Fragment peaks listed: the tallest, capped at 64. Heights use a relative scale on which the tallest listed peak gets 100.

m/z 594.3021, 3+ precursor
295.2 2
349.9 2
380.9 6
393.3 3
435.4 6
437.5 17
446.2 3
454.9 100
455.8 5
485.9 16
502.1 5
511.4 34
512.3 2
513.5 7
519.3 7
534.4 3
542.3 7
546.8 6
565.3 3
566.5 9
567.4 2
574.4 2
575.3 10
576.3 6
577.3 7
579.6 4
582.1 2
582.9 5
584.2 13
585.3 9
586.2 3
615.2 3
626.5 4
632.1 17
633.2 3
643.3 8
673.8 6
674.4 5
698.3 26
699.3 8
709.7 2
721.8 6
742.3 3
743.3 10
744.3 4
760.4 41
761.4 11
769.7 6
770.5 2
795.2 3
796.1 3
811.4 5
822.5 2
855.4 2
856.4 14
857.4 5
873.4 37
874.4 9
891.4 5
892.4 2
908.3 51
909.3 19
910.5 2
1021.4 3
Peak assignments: 584.2 (y4); 698.3 (y5); 811.4 (y6); 908.3 (y7); 454.9 (y7++); 1021.4 (y8); 511.4 (y8++); 575.3 (y9++); 519.3 (b5); 760.4 (b7); 873.4 (b8); 437.5 (b8++); 485.9 (b9++); 615.2 (b6-NH3); 743.3 (b7-NH3); 856.4 (b8-NH3); 632.1 (y10++ or b6); 699.3 (y5 isotope); 744.3 (b7-NH3 isotope); 761.4 (b7 isotope); 857.4 (b8-NH3 isotope); 874.4 (b8 isotope); 909.3 (y7 isotope)
Putative IDs:
1. LGANYLQLPINC(+45.99)PYR, probability 99%
PTMs: methylthio (MMTS) blocking on C12
Elemental formula: C80H125N21O21S2
Calculated mass: 1779.8800 Da
Precursor error: +2.5 ppm
Matched intensity: 73%
Bond coverage: 7 of 14
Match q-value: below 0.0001
Precursor neutral mass: 1779.884 Da

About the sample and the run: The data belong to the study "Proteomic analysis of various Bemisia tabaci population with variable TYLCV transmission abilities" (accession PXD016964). organism=Bemisia tabaci. Sample details: material: whole adult insects; medium: cotton seedlings. The protease used was trypsin. For these measurements the instrument was LTQ Orbitrap Velos. The fragment scans are low resolution (about ±0.5 m/z).